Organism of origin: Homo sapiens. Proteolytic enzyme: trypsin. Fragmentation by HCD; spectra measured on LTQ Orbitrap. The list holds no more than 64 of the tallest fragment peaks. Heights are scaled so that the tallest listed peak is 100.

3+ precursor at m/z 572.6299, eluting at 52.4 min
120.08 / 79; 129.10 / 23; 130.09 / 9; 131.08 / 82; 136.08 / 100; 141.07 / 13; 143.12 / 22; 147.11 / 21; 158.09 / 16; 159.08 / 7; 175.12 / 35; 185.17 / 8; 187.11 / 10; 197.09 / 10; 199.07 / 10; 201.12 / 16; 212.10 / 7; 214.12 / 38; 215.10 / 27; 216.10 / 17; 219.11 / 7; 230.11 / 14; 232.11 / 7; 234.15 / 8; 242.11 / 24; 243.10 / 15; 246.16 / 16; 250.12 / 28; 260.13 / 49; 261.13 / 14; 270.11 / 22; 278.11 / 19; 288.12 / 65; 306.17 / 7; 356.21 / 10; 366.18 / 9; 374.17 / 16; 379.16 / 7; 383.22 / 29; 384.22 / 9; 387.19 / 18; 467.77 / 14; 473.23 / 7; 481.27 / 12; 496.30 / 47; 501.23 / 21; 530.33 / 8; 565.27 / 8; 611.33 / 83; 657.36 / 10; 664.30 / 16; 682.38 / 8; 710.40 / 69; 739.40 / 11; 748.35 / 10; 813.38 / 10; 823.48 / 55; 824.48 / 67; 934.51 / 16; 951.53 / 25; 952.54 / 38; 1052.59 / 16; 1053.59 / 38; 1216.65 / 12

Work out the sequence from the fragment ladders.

The precursor has m/z 572.6299 and charge 3+, which gives a neutral mass of 1714.868 Da.

y series (read from the C-terminus; start 19.018, water plus a proton):
y1 175.12: +156.10 = R
y2 246.16: +71.04 = A
y3 383.22: +137.06 = H
y4 496.30: +113.08 = L/I
y5 611.33: +115.03 = D
y6 710.40: +99.07 = V
y7 823.48: +113.08 = L/I
y8 951.53: +128.05 = Q
y9 1052.59: +101.06 = T
Whole peptide (MH+) minus the last y ion: 663.29 = a stretch of undetermined residues

b series (read from the N-terminus; start 1.007, a proton):
b1 159.08: +158.07 = T with the terminal +57.02
b2 288.12: +129.04 = E
b3 387.19: +99.07 = V
b4 501.23: +114.04 = N
b5 664.30: +163.07 = Y

The sequence assigned to this spectrum is (cam)-TEVNYTQLVDLHAR, and its computed mass is 1714.864 Da. Note that the steps do not separate L from I.

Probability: 90%
Peak identities:
a1: 131.08
immonium Y: 136.08
y1-17: 158.09
b1: 159.08
y1: 175.12
internal VD-28: 187.11
internal TQ-18: 212.10
internal VN: 214.12
internal VD: 215.10
internal TQ: 230.11
y2: 246.16
internal NY-28: 250.12
a2: 260.13
b2-18: 270.11
internal NY: 278.11
b2: 288.12
y5^2+: 306.17
internal NYT: 379.16
y3: 383.22
b3: 387.19
y4: 496.30
b4: 501.23
y5: 611.33
b5: 664.30
y6: 710.40
y7: 823.48
y8-17: 934.51
y8: 951.53
y9: 1052.59